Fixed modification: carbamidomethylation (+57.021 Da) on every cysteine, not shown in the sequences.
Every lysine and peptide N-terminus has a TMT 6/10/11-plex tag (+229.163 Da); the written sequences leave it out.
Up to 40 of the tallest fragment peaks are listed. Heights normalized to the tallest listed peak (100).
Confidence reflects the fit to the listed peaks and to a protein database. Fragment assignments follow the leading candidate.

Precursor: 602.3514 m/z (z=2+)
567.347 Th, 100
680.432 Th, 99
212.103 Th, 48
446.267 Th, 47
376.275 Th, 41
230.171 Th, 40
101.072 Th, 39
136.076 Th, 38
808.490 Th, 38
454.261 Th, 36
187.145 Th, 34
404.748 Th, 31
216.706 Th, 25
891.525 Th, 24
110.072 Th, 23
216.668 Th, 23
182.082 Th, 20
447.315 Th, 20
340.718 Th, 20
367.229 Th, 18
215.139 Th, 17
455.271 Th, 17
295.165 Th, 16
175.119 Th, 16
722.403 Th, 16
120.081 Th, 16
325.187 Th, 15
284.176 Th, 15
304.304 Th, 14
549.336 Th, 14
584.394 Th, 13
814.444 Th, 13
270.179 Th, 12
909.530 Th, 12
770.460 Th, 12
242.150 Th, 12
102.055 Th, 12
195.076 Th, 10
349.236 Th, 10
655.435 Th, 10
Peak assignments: 182.082 -> y1 | 295.165 -> y2 | 367.229 -> b1 | 454.261 -> b2 | 567.347 -> b3 | 680.432 -> b4 | 340.718 -> b4 2+ | 808.490 -> b5 | 404.748 -> b5 2+ | 909.530 -> b6 | 455.271 -> b6 2+ | 549.336 -> b3-H2O | 891.525 -> b6-H2O | 446.267 -> b6-H2O 2+ | 187.145 -> int(TL-CO) | 215.139 -> int(TL) | 242.150 -> int(LQ) | 101.072 -> immonium Q | 110.072 -> immonium H | 136.076 -> immonium Y | 230.171 -> whole tag
Assignment: HSLLQTLY
Reliability: 99%
Next best: none found
Modified residues: only the fixed ones | Formula: C53[13C]4H91N12[15N]O15 | Monoisotopic mass: 1202.6862 Da | Explained intensity: 67% | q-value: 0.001 | Precursor neutral mass: 1202.688 Da | Specificity: one end was not made by the enzyme

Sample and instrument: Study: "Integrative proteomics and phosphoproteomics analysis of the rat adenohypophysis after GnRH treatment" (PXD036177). Organism of origin: Rattus norvegicus. Conditions of this sample: material: adenohypophysis; multiplexed conditions: negative control and GnRH (gonadorelin) treated. The proteins underwent trypsin digestion. Instrument: Q Exactive HF, HCD.